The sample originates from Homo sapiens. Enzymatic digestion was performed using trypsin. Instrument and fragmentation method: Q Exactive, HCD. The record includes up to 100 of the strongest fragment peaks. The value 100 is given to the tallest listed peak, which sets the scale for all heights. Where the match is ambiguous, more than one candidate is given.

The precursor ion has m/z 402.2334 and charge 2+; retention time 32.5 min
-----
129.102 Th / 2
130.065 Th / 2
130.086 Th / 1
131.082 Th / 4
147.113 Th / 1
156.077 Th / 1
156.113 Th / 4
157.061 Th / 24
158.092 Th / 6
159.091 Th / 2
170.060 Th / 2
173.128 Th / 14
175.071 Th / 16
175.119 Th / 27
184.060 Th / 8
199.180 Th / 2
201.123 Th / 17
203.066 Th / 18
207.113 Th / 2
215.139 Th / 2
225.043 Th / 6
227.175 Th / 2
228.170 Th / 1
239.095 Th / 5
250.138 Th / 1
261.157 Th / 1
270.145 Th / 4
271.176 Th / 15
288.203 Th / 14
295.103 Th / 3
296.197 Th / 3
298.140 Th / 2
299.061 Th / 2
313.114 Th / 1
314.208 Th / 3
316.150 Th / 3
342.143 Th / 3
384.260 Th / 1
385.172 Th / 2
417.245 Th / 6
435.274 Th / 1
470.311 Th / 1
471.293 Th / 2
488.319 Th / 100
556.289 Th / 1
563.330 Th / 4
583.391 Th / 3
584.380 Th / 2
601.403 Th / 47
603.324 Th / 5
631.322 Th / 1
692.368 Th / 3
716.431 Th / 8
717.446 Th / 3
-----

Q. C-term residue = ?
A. That is arginine (R).

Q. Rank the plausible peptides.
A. SN(+0.98)ISILR, probability 0.99

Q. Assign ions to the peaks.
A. 158.092 is y1-NH3+, 173.128 is int(IS-CO), 175.071 is a2+, 175.119 is y1+, 199.180 is int(IL-CO), 201.123 is int(IS), 203.066 is b2+, 227.175 is int(IL), 271.176 is y2-NH3+, 288.203 is y2+, 296.197 is int(ISI-H2O), 298.140 is b3-H2O+, 314.208 is int(ISI), 316.150 is b3+, 384.260 is y3-NH3+, 385.172 is b4-H2O+, 470.311 is y4-H2O+, 471.293 is y4-NH3+, 488.319 is y4+, 583.391 is y5-H2O+, 584.380 is y5-NH3+, 601.403 is y5+, 716.431 is y6+

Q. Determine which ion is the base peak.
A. For m/z 488.319, the assignment is y4+: the last 4 residues (SILR), charge 1+.

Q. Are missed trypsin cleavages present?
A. Zero missed sites.